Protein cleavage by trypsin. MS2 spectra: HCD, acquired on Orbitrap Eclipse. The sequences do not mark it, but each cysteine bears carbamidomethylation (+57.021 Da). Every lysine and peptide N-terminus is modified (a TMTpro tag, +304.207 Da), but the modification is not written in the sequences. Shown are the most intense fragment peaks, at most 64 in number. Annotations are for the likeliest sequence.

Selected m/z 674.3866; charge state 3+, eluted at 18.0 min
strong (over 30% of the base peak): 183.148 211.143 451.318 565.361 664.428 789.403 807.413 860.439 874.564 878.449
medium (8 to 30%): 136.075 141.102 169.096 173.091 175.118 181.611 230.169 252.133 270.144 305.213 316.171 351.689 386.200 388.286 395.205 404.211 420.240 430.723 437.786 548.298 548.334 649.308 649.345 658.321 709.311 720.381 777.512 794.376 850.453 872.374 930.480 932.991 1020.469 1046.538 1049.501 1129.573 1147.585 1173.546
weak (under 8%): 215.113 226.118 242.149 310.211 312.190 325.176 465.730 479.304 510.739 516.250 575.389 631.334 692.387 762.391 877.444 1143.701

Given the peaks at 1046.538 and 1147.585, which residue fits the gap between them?
The residue mass of threonine (T) is 101.048, which matches the gap of 101.047.

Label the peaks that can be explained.
451.32 y1 +K
565.36 y2 +N
664.43 y3 +V
777.51 y4 +L
874.56 y5 +P
437.79 y5²⁺
1143.70 y8 +PAT
420.24 b1 +D
548.30 b2 +Q
649.35 b3 +T
720.38 b4 +A
807.41 b5 +S
878.45 b6 +A
1046.54 b8 +PA
1147.59 b9 +T
548.33 y2-NH3
479.30 y6-H2O²⁺
631.33 b3-H2O
789.40 b5-H2O
860.44 b6-H2O
1129.57 b9-H2O
692.39 a4
850.45 a6
141.10 int AP-CO
169.10 int AP
173.09 int TA
183.15 int PL-CO
211.14 int PL
252.13 int PAT-H2O
270.14 int PAT
310.21 int PLV
312.19 int TPL
305.21 cleaved tag

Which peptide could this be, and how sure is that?
DQTASAPATPLVNK
Confidence in the match: secure, 99%
Close rivals: none found

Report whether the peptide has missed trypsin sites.
It has none.

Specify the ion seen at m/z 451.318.
The m/z 451.318 peak is y1, meaning the last residue (K), charge 1+.

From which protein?
Cordon-bleu protein-like 1 (COBLL1, Q53SF7), residues 252 to 265.

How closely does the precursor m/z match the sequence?
Since the calculated m/z is 674.3889, the error works out to -3.5 ppm.